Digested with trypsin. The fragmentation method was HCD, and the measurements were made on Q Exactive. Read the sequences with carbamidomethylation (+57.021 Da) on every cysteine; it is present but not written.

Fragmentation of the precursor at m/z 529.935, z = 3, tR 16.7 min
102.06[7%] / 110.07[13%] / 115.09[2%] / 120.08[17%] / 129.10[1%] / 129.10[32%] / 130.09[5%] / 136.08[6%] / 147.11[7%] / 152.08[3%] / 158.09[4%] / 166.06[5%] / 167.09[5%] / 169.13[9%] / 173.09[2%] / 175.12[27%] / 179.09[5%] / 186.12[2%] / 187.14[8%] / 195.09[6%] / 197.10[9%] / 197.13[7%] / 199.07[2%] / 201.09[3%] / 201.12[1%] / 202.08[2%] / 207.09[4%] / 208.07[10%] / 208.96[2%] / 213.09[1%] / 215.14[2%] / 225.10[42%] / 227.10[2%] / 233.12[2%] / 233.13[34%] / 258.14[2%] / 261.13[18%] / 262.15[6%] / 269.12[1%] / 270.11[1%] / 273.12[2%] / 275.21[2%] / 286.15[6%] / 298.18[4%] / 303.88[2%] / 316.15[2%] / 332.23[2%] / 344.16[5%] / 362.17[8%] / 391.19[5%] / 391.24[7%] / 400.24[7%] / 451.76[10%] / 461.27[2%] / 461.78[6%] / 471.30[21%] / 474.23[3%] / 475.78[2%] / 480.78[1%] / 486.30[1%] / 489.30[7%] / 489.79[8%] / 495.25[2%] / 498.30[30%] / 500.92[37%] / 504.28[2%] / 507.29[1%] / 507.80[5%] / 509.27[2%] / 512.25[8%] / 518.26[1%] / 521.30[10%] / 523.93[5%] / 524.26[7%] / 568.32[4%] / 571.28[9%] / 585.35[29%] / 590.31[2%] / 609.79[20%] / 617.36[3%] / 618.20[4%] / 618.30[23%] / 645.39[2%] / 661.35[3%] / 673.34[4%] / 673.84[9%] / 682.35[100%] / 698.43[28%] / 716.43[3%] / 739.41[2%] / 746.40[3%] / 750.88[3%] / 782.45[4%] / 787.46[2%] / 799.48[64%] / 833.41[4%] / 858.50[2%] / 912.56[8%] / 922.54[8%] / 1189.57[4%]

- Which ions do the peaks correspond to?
  - immonium E, 102.06
- immonium H, 110.07
- y1-NH3, 158.09
- y1, 175.12
- a2, 197.10
- b2-H2O, 207.09
- b2, 225.10
- y3, 391.19
- y7²⁺, 451.76
- y11³⁺, 500.92
- y4, 504.28
- y8²⁺, 509.27
- precursor-H2O³⁺, 523.93
- precursor-NH3³⁺, 524.26
- y9-NH3²⁺, 609.79
- y5, 617.36
- y9²⁺, 618.30
- y10-H2O²⁺, 673.34
- y10-NH3²⁺, 673.84
- y10²⁺, 682.35
- y6, 746.40
- y11²⁺, 750.88

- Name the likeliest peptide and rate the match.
  SHKW[+31.9898]DRELISER (prob. 0.90)